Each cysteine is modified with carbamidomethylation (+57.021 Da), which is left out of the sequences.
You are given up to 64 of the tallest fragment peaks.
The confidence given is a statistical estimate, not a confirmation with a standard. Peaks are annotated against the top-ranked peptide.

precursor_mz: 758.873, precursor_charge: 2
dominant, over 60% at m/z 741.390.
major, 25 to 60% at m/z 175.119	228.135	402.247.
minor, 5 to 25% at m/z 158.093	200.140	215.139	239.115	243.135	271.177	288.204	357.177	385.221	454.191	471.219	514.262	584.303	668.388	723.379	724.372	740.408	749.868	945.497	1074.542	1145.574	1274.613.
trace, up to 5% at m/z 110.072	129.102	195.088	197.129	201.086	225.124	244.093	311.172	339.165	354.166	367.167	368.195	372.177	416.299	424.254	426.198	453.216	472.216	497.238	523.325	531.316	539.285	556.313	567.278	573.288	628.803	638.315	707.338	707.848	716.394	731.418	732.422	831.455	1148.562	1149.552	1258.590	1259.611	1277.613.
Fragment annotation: 110.072 imm H | 158.093 y1-NH3 | 175.119 y1 | 215.139 a2 | 225.124 b2-H2O | 243.135 b2 | 354.166 b3-H2O | 372.177 b3 | 416.299 y3 | 531.316 y4 | 573.288 y9 2+ | 628.803 y10-H2O 2+ | 668.388 y5 | 749.868 prec-H2O 2+ | 831.455 y6 | 945.497 y7 | 1074.542 y8 | 1145.574 y9 | 1274.613 y10
Possible peptides:
1) ELEAENYHDIKR, 99%
Calculated monoisotopic mass: 1515.7318 Da | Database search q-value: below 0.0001 | Protein match: Spectrin beta chain, non-erythrocytic 1 (SPTBN1, Q01082) | Taxon: Homo sapiens | Measured neutral mass: 1515.731 Da

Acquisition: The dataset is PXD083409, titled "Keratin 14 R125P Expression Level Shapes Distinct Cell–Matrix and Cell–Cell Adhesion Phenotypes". The material is from Homo sapiens. Experimental condition: material: integrin adhesion complexes from keratinocytes; time: 72 h culture; extract: DTBP-crosslinked integrin adhesion complex isolation, in-gel trypsin digestion. The protease used was trypsin. Recorded on Q Exactive HF.